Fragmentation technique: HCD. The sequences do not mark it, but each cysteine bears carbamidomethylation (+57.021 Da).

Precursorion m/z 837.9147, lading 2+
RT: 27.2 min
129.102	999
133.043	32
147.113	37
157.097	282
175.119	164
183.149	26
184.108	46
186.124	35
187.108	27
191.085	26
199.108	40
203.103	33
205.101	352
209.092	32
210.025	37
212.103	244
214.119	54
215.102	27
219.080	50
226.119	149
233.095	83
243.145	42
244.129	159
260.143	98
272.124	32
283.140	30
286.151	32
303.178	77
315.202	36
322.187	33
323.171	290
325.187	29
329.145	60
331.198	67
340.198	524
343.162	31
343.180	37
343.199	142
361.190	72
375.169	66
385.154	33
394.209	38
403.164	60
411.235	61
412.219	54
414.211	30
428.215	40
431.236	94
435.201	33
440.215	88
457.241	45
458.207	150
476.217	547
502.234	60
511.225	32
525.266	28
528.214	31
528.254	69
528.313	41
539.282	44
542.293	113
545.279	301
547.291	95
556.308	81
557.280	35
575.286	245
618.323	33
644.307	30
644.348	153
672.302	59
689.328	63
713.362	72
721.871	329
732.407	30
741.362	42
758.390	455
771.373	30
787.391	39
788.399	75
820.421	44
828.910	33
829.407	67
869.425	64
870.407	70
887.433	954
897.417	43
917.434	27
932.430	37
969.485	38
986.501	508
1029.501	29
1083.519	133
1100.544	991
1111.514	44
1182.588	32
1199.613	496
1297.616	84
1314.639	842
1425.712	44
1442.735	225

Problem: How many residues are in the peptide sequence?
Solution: Residue count: 14.

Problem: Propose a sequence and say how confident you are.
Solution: {"TMKDVNVENVNQQR": "near certain, 99%"}

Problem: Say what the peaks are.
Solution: 175.119 is y1, 303.178 is y2, 431.236 is y3, 545.279 is y4, 644.348 is y5, 758.390 is y6, 887.433 is y7, 986.501 is y8, 1100.544 is y9, 1199.613 is y10, 1314.639 is y11, 1442.735 is y12, 721.871 is y12(2+), 787.391 is y13(2+), 233.095 is b2, 361.190 is b3, 476.217 is b4, 575.286 is b5, 689.328 is b6, 788.399 is b7, 917.434 is b8, 286.151 is y2-NH3, 414.211 is y3-NH3, 528.254 is y4-NH3, 741.362 is y6-NH3, 869.425 is y7-H2O, 870.407 is y7-NH3, 1083.519 is y9-NH3, 1182.588 is y10-NH3, 1297.616 is y11-NH3, 1425.712 is y12-NH3, 713.362 is y12-NH3(2+), 343.180 is b3-H2O, 458.207 is b4-H2O, 557.280 is b5-H2O, 672.302 is b6-NH3, 771.373 is b7-NH3, 205.101 is a2, 547.291 is a5, 828.910 is prec-H2O(2+), 829.407 is prec-NH3(2+), 186.124 is VN-CO internal, 187.108 is DV-CO internal, 214.119 is VN internal, 215.102 is DV internal, 244.129 is KD internal, 260.143 is MK internal, 329.145 is DVN internal, 343.162 is NVE internal, 343.199 is KDV internal, 375.169 is MKD internal, 428.215 is DVNV internal, 457.241 is KDVN internal

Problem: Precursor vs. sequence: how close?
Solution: The m/z calculates to 837.9150, so the error is -0.4 ppm.

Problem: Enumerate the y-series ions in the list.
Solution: y1, y2, y3, y4, y5, y6, y7, y8, y9, y10, y11, y12 and y13.

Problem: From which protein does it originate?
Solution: Microsomal triglyceride transfer protein large subunit (MTTP, P55157), residues 83 to 96.